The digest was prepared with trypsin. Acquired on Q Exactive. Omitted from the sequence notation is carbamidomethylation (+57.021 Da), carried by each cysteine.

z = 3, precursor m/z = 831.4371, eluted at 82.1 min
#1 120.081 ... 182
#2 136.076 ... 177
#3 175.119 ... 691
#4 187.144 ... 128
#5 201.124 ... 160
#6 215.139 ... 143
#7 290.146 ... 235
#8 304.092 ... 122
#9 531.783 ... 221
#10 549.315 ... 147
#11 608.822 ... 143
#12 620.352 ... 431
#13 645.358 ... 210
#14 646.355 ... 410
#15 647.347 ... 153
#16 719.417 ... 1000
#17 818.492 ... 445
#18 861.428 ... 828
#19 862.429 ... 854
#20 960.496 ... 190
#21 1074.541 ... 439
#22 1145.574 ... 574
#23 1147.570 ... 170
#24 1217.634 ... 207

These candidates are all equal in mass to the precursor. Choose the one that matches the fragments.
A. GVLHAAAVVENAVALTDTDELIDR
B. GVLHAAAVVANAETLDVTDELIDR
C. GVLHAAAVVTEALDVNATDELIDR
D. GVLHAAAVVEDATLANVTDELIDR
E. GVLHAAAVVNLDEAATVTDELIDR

It's D: GVLHAAAVVEDATLANVTDELIDR.

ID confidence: 0.99
Explained peaks: 175.12 -> y1; 187.14 -> internal TL-28; 201.12 -> internal VT; 215.14 -> internal TL; 290.15 -> y2; 531.78 -> b11^2+; 549.32 -> b6; 608.82 -> b13-18^2+; 620.35 -> b7; 645.36 -> y5; 719.42 -> b8; 818.49 -> b9; 861.43 -> y7; 862.43 -> y7 iso1; 960.50 -> y8; 1074.54 -> y9; 1145.57 -> y10